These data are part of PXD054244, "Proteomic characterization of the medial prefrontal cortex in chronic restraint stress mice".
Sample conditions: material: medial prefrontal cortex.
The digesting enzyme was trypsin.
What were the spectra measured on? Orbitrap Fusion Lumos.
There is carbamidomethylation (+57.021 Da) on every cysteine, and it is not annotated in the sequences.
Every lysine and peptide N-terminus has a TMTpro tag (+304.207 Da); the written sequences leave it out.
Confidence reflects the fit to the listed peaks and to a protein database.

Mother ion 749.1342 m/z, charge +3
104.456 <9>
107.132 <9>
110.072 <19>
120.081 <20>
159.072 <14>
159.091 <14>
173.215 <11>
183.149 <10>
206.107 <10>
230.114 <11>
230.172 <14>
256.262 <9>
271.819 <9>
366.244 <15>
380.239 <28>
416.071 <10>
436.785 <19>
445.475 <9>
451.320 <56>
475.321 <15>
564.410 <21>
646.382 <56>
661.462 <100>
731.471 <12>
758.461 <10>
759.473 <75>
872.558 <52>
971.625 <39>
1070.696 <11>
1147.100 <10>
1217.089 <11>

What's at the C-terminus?
Lysine (K).

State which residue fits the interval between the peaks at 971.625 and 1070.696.
The peaks are 99.071 apart, matching valine (V) with residue mass 99.068.

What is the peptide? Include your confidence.
GVQGIIVVNTEGIPIK (confidence 0.99)

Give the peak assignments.
451.320 → y1
564.410 → y2
661.462 → y3
646.382 → b4
759.473 → b5
872.558 → b6
971.625 → b7
1070.696 → b8

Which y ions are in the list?
y1, y2 and y3.

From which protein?
Dynein light chain roadblock-type 1 (Dynlrb1, P62627), residues 16 to 31.